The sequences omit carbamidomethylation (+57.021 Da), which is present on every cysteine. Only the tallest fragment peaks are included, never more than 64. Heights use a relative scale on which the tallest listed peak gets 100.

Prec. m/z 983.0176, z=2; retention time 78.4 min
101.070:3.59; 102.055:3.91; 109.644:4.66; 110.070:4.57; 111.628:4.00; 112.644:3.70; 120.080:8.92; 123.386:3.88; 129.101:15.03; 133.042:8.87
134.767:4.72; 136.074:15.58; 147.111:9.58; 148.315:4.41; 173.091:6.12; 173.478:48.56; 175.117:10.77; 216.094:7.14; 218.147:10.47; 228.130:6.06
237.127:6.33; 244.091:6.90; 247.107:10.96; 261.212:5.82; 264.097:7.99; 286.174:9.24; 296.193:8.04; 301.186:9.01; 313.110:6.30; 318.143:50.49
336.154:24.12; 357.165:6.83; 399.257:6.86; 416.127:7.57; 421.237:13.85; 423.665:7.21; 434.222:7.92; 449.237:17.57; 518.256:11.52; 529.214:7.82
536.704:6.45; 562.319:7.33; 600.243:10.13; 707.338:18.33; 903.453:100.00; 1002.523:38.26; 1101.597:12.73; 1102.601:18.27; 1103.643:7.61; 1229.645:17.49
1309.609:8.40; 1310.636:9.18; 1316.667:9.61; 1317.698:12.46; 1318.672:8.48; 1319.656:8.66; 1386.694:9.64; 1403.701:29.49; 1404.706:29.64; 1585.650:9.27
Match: YTALLSSQVVPVCISEAK 99%
Elemental formula: C87H145N21O28S; Theoretical neutral mass: 1964.0289 Da; Error: -4.2 ppm; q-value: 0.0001; Neutral mass: 1964.021 Da
Marked peaks: immonium Q (101.070); immonium E (102.055); y1-H2O (129.101); immonium C(cam) (133.042); immonium Y (136.074); y1 (147.111); internal TA (173.091); internal SQ (216.094); y2 (218.147); a2 (237.127); b2-H2O (247.107); internal TAL (286.174); internal VVP (296.193); b3-H2O (318.143); b3 (336.154); internal TALL (399.257); y4 (434.222); b4 (449.237); b5 (562.319); y6 (707.338); y8 (903.453); y9 (1002.523); y10 (1101.597); y11 (1229.645); y12 (1316.667); y13-NH3 (1386.694); y13 (1403.701); y13 M+1 (1404.706)

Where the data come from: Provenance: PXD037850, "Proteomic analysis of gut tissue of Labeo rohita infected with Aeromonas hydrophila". Taxonomy: Labeo rohita. Experimental condition: material: intestine tissue; treatment: vehicle (PBS injection); time: 48 hours post infection. Enzyme used for proteolysis: trypsin. Peptides were fragmented with HCD and the spectra were recorded on Orbitrap Fusion.